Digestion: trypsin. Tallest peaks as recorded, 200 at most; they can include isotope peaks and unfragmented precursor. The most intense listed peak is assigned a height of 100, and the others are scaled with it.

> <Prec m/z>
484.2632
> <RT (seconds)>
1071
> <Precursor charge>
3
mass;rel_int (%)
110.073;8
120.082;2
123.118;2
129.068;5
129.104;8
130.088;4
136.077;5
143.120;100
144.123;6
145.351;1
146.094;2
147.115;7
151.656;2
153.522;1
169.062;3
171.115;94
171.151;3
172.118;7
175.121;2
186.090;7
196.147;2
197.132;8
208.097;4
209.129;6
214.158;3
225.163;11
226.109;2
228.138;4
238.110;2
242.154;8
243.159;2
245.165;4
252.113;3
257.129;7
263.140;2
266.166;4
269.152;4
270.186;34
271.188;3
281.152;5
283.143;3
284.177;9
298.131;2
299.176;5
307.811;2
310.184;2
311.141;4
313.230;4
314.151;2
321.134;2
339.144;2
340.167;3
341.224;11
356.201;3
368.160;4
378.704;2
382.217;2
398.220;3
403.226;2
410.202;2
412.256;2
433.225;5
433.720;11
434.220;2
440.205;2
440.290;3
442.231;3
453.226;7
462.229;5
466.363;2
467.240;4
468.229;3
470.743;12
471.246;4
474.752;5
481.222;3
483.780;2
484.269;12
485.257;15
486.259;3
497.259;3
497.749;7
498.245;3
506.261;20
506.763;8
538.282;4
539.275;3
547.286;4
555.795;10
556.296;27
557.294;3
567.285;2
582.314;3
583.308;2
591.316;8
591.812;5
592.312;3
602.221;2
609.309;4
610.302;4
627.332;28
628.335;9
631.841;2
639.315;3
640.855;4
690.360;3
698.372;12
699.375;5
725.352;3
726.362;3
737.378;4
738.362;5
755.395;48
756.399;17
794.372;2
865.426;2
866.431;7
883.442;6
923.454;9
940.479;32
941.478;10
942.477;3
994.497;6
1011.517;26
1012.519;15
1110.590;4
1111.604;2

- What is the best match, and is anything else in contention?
  AVVAVAGQGAAASNHK
Confidence: confident

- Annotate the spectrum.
  * 110.073 = Imm-H
* 129.068 = int AG
* 129.104 = y(1)-H2O
* 130.088 = y(1)-NH3
* 143.120 = a(2)
* 144.123 = a(2) iso1
* 147.115 = y(1)
* 171.115 = b(2)
* 172.118 = b(2) iso1
* 186.090 = int GQ
* 228.138 = int VAG
* 242.154 = int AVA
* 243.159 = int AVA iso1
* 252.113 = int NH
* 257.129 = int AGQ
* 266.166 = y(2)-H2O
* 270.186 = b(3)
* 271.188 = b(3) iso1
* 284.177 = y(2)
* 299.176 = int AVAG
* 313.230 = a(4)
* 314.151 = int AGQG
* 321.134 = int SNH-H2O
* 339.144 = int SNH
* 341.224 = b(4)
* 356.201 = int VAGQ
* 398.220 = y(3)
* 433.225 = y(9)-H2O++
* 433.720 = y(9)-NH3++
* 434.220 = y(9)-NH3++ iso1
* 440.290 = b(5)
* 442.231 = y(9)++
* 462.229 = y(10)-NH3++
* 467.240 = y(4)-H2O
* 468.229 = y(4)-NH3
* 470.743 = y(10)++
* 471.246 = y(10)++ iso1
* 484.269 = p+++
* 497.259 = y(11)-H2O++
* 497.749 = y(11)-NH3++
* 506.261 = y(11)++
* 506.763 = y(11)++ iso1
* 538.282 = y(5)-H2O
* 539.275 = y(5)-NH3
* 547.286 = y(12)-NH3++
* 555.795 = y(12)++
* 556.296 = y(5)
* 557.294 = y(5) iso1
* 582.314 = y(13)-H2O++
* 591.316 = y(13)++
* 610.302 = y(6)-NH3
* 627.332 = y(6)
* 628.335 = y(6) iso1
* 631.841 = y(14)-H2O++
* 640.855 = y(14)++
* 698.372 = y(7)
* 699.375 = y(7) iso1
* 737.378 = y(8)-H2O
* 738.362 = y(8)-NH3
* 755.395 = y(8)
* 756.399 = y(8) iso1
* 866.431 = y(9)-NH3
* 883.442 = y(9)
* 923.454 = y(10)-NH3
* 940.479 = y(10)
* 941.478 = y(10) iso1
* 942.477 = y(10) iso2
* 994.497 = y(11)-NH3
* 1011.517 = y(11)
* 1012.519 = y(11) iso1
* 1110.590 = y(12)

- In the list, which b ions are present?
  b2, b3, b4 and b5.

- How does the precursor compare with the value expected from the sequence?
  By calculation the m/z is 484.2636, which means an error of -0.7 ppm.

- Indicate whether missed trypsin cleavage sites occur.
  None present.

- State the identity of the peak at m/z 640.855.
  The signal at m/z 640.855 is annotated y(14)++: the last 14 residues (VAVAGQGAAASNHK), charge 2+.